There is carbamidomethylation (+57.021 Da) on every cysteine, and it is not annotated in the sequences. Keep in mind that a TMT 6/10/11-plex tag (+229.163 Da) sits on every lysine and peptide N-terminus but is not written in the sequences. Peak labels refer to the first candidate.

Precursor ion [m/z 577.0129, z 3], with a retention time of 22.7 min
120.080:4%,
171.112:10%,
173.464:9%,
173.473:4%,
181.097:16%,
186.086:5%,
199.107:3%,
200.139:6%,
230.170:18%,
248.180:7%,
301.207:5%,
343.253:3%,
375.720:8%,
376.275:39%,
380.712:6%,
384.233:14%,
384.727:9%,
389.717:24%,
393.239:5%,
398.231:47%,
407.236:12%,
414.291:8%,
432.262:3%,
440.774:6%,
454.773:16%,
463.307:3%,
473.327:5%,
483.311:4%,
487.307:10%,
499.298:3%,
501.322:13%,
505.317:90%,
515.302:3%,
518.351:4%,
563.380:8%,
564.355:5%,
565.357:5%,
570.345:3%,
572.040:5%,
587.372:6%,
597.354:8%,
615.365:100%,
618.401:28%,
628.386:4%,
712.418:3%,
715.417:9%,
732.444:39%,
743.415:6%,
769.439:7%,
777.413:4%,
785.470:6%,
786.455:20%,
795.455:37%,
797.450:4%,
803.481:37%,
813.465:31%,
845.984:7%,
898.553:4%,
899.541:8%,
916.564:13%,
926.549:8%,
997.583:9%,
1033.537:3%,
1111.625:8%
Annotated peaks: 376.275 (y1+ +K), 505.317 (y2+ +E), 618.401 (y3+ +I), 732.444 (y4+ +N), 803.481 (y5+ +A), 916.564 (y6+ +L), 301.207 (b1+ +A), 414.291 (b2+ +L), 501.322 (b3+ +S), 615.365 (b4+ +N), 712.418 (b5+ +P), 813.465 (b6+ +T), 926.549 (b7+ +L), 997.583 (b8+ +A), 1111.625 (b9+ +N), 487.307 (y2-H2O+), 715.417 (y4-NH3+), 785.470 (y5-H2O+), 786.455 (y5-NH3+), 393.239 (y5-H2O++), 898.553 (y6-H2O+), 899.541 (y6-NH3+), 483.311 (b3-H2O+), 597.354 (b4-H2O+), 795.455 (b6-H2O+), 473.327 (a3+), 587.372 (a4+), 171.112 (internal PT-CO), 181.097 (internal PT-H2O), 186.086 (internal AN), 199.107 (internal PT), 230.170 (intact tag)
Candidate sequences:
  ALSNPTLANIEK	0.99
Mods: only the fixed ones; Chemical formula: C71[13C]8H135N17[15N]2O23; Theoretical neutral mass: 1728.0187 Da; Precursor mass error: -1.1 ppm; Share of listed intensity explained: 71%; Cleavages seen: 11 of 11; Protein match: Cytochrome c oxidase polypeptide V (CTHT_0001220, G0RZ05); Location: 27-38; Precursor neutral mass: 1728.017 Da

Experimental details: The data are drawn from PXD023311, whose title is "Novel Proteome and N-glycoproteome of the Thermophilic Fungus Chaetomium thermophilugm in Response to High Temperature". The sample was obtained from Thermochaetoides thermophila. Experimental condition: strain: CGMCC 3.17990; material: mycelium; medium: CCM medium; time: 3 days growth; temperature: 30, 50 and 55 °C mixed in one TMT set; fraction: 10. Proteins were proteolysed with trypsin. Acquired on Q Exactive Plus with HCD.